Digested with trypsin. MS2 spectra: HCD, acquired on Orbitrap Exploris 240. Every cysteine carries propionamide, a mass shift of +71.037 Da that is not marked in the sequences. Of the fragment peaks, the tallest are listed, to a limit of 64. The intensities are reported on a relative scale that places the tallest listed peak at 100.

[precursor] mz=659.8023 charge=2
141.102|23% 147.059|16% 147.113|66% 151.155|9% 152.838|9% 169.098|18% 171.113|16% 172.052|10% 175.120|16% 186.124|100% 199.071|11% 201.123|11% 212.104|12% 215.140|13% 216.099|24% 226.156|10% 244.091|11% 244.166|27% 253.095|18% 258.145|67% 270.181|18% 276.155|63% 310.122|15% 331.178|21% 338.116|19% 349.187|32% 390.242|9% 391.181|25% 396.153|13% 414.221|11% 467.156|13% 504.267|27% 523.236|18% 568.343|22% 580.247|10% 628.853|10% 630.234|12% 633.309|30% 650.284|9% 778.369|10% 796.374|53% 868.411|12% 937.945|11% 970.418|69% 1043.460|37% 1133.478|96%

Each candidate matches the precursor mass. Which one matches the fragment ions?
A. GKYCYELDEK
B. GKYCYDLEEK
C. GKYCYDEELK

Select A (GKYCYELDEK). The number of matched b and y ions is 12 for A, 10 for B and 8 for C.

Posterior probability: 0.99
Fragment assignments: {"186.124": "b(2)", "1133.478": "y(8)", "970.418": "y(7)", "258.145": "y(2)-H2O", "147.113": "y(1)", "276.155": "y(2)", "796.374": "y(6)", "1043.460": "b(8)", "349.187": "b(3)", "633.309": "y(5)", "504.267": "y(4)", "391.181": "y(3)", "331.178": "b(3)-H2O", "338.116": "internal YC", "169.098": "b(2)-NH3", "523.236": "b(4)", "310.122": "internal YC-CO", "467.156": "internal CYE", "580.247": "internal CYEL", "778.369": "y(6)-H2O"}